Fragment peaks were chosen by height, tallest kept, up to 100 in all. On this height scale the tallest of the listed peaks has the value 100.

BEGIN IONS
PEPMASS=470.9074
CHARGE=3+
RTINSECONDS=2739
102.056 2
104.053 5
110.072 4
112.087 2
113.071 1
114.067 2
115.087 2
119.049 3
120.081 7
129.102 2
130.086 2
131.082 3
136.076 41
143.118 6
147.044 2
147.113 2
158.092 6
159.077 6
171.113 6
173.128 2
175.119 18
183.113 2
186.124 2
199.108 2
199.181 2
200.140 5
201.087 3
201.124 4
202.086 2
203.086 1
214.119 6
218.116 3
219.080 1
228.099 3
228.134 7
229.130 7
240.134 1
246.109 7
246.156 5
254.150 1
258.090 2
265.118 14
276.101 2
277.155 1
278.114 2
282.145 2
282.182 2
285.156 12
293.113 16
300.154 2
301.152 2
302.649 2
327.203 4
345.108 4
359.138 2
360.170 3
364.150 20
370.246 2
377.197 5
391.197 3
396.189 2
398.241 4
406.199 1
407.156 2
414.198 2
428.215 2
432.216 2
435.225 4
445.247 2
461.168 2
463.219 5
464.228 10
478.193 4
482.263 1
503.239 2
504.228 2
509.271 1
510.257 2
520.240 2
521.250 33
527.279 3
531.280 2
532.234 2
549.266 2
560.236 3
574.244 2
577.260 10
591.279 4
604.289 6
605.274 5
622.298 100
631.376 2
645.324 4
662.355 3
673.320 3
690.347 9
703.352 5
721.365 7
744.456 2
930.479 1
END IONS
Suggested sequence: YEAVNLVTGSMAR
Match probability: 99%
Close rivals: -
Modified residues: none
Mass error: +2.2 ppm
Share of listed intensity explained: 82%
Bonds covered: 11 of 12
Precursor neutral mass: 1409.700 Da
Residues whose order the peaks leave open: Y1-E2
Labelled peaks:
| m/z | ion |
|---|---|
| 175.119 | y1 |
| 246.156 | y2 |
| 377.197 | y3 |
| 464.228 | y4 |
| 521.250 | y5 |
| 622.298 | y6 |
| 721.365 | y7 |
| 293.113 | b2 |
| 364.150 | b3 |
| 463.219 | b4 |
| 577.260 | b5 |
| 690.347 | b6 |
| 158.092 | y1-NH3 |
| 229.130 | y2-NH3 |
| 360.170 | y3-NH3 |
| 503.239 | y5-H2O |
| 504.228 | y5-NH3 |
| 604.289 | y6-H2O |
| 605.274 | y6-NH3 |
| 302.649 | y6-H2O(2+) |
| 703.352 | y7-H2O |
| 930.479 | y9-H2O |
| 560.236 | b5-NH3 |
| 673.320 | b6-NH3 |
| 265.118 | a2 |
| 435.225 | a4 |
| 549.266 | a5 |
| 662.355 | a6 |
| 131.082 | internal-TG-CO |
| 143.118 | internal-AV-CO |
| 159.077 | internal-TG |
| 171.113 | internal-AV |
| 173.128 | internal-VT-CO |
| 183.113 | internal-VT-H2O |
| 186.124 | internal-VN-CO |
| 200.140 | internal-NL-CO |
| 201.087 | internal-EA |
| 201.124 | internal-VT |
| 203.086 | internal-MA |
| 214.119 | internal-VN |
| 219.080 | internal-SM |
| 228.099 | internal-TGS-H2O |
| 228.134 | internal-NL |
| 246.109 | internal-TGS |
| 258.090 | internal-GSM-H2O |
| 276.101 | internal-GSM |
| 282.145 | internal-EAV-H2O |
| 285.156 | internal-AVN |
| 300.154 | internal-EAV |
| 327.203 | internal-VNL |
| 398.241 | internal-AVNL |
| 414.198 | internal-EAVN |
| 102.056 | Imm-E |
| 104.053 | Imm-M |
| 112.087 | Imm-R-NH3 |
| 136.076 | Imm-Y |

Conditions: Protease used: trypsin. Peptides were fragmented with HCD.